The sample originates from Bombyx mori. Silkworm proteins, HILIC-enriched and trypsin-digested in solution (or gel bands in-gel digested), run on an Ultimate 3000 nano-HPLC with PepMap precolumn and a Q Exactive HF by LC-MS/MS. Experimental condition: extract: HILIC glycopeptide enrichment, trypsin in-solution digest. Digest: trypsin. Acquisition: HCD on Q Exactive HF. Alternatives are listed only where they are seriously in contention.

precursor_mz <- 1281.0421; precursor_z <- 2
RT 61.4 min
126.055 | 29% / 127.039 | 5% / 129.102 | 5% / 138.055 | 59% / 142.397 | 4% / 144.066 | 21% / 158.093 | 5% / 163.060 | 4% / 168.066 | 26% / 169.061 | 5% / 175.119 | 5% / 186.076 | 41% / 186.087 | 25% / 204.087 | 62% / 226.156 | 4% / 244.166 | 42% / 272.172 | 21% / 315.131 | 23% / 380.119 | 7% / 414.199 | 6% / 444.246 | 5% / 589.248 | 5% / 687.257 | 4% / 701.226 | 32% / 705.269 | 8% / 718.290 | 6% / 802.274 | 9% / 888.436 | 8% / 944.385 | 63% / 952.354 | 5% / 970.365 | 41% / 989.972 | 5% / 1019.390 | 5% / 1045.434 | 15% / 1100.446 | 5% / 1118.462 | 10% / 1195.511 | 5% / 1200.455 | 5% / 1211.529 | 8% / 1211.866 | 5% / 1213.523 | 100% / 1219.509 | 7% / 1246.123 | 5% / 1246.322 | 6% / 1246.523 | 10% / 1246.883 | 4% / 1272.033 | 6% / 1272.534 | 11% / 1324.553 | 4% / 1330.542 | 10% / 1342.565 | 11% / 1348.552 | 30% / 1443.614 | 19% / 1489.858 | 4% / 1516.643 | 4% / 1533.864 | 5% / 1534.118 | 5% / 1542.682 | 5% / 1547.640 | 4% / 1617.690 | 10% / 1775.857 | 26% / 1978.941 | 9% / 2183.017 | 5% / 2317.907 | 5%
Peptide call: NAEVGSGDSSDVTEPATPEEDDDPK
How sure: 0.99
Calculated mass: 2560.0573 Da
Precursor mass error: +4.8 ppm
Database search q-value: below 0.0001
Source protein: Nuclear migration protein nudC (692957, A0A8R2GCK1)
Protein positions: 126-150
Organism: Bombyx mori
Stretches of unproven order: N1-A2, G5-D11, P15-A16, P18-E19, P24-K25
What each peak is: y2 +PK at 244.166, y5 +DDD at 589.248, y6 +E at 718.290, y8 +PE at 944.385, y9 +T at 1045.434, y11 +PA at 1213.523, y12 +E at 1342.565, y13 +T at 1443.614, y14 +V at 1542.682, b2 +NA at 186.087, b3 +E at 315.131, b4 +V at 414.199, b11 at 1019.390, b12 +V at 1118.462, b13 +T at 1219.509, b14 +E at 1348.552, b16 +PA at 1516.643, b17 +T at 1617.690, b23 at 2317.907, y1-H2O at 129.102, y2-H2O at 226.156, y11-H2O at 1195.511, y12-H2O at 1324.553, b2-NH3 at 169.061, b12-H2O at 1100.446, b14-H2O at 1330.542, a2 at 158.093, prec-H2O++ at 1272.033, prec-NH3++ at 1272.534, int. PEEDDD at 701.226